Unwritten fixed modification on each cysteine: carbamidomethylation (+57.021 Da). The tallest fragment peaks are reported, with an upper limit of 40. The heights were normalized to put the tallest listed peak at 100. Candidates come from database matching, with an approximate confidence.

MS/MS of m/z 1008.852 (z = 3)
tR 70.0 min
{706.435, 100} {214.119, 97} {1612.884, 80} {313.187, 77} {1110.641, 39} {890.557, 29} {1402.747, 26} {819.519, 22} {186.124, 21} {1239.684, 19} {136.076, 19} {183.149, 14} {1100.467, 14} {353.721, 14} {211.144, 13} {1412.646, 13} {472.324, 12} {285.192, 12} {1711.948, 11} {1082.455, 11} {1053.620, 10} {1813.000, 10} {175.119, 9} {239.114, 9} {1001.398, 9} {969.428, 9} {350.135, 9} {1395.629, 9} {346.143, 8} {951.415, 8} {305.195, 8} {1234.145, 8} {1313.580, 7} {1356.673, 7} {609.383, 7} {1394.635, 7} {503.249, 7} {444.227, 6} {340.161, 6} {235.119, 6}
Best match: [Carbamyl]-GIVMDSGDGVTHTVPIYEGYALPHAILR (near certain, 99%)
Modifications: carbamylation on the N-terminus | Theoretical neutral mass: 3023.5175 Da | Observed mass: 3023.534 Da
Explained peaks: 175.119 y1 +R, 472.324 y4 +AIL, 609.383 y5 +H, 305.195 y5++, 706.435 y6 +P, 353.721 y6++, 819.519 y7 +L, 890.557 y8 +A, 1053.620 y9 +Y, 1110.641 y10 +G, 1239.684 y11 +E, 1402.747 y12 +Y, 1612.884 y14 +PI, 1711.948 y15 +V, 1813.000 y16 +T, 1356.673 y25++, 214.119 b2 +[Carbamyl]-GI, 313.187 b3 +V, 444.227 b4 +M, 1313.580 b13, 1412.646 b14 +V, 1394.635 b14-H2O, 186.124 a2, 285.192 a3, 183.149 internal-PI-CO, 211.144 internal-PI, 235.119 internal-PH, 239.114 internal-TH, 340.161 internal-THT, 346.143 internal-VMD, 350.135 internal-YEG, 503.249 internal-PIYE, 136.076 imm. Y, 1395.629 b14-H2O M+1

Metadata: Sample: Homo sapiens. Sample details: clinical group: histologically normal; time: adult; material: natural killer cells; extract: basic reversed-phase peptide fractionation; method: basic reversed-phase fractionation, LTQ Orbitrap Elite; fraction: 22. Method used for fragmentation: HCD.